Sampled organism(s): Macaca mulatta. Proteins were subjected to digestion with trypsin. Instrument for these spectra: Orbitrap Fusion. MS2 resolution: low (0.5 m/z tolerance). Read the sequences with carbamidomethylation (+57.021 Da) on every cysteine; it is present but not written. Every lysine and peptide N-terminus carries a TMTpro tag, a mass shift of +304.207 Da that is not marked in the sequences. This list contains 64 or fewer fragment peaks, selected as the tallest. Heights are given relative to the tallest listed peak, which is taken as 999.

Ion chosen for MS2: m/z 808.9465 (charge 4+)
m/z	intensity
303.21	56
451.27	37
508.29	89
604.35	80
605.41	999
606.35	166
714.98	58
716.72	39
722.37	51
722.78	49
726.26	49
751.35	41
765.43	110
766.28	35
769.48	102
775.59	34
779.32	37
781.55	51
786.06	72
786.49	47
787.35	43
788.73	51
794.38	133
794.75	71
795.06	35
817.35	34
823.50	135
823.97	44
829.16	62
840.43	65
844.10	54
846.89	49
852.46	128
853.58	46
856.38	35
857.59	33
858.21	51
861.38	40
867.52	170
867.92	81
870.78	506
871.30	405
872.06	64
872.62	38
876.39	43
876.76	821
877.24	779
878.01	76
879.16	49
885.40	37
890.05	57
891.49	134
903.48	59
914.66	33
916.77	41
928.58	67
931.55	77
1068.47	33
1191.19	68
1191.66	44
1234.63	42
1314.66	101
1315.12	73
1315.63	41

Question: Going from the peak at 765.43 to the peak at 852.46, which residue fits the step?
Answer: The peaks are 87.03 apart, matching serine (S) with residue mass 87.03.

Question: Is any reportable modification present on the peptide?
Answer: No reportable modification.

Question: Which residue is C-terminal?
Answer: K = lysine.

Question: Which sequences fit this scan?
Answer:
  HPLKPDIQPFPQSASESCPGK (confidence 99%)

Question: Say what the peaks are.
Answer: y3 at 605.41, b18^3+ at 876.76, y3 M+1 at 606.35, b17^3+ at 823.50, b10^2+ at 891.49, y5 at 852.46, y4 at 765.43, b8^2+ at 769.48, b18^2+ at 1314.66, y2 at 508.29, b16^2+ at 1191.19, y5 M+1 at 853.58, b17^2+ at 1234.63, y1 at 451.27, y4 M+1 at 766.28, y7 at 1068.47

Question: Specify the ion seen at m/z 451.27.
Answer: Identity of m/z 451.27: y1 - the last residue (K), charge 1+.

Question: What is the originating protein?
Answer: Histidine-rich glycoprotein (HRG, F6ZZL9), residues 487 to 507 (other genes whose proteins hold it: 1).

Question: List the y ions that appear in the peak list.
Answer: y1, y2, y3, y4, y5 and y7.

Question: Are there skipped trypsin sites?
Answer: Missed cleavages: none.